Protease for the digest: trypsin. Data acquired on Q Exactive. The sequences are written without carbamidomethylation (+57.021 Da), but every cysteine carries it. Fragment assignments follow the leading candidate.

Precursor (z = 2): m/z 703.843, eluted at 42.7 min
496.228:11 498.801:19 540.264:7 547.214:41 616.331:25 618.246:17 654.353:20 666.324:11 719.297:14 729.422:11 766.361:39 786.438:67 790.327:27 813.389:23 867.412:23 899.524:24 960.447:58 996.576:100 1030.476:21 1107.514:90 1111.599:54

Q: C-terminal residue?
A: The residue is glutamate (E).

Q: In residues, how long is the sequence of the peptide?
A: 12 amino acid residues.

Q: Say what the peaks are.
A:
* 547.214 = y4
* 618.246 = y5 +A
* 719.297 = y6 +T
* 790.327 = y7 +A
* 960.447 = y9 +GI
* 1107.514 = y10 +F

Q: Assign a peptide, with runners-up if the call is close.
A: IWFGIATAHDFE
Confidence in the match: very high

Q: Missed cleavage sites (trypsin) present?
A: No missed sites.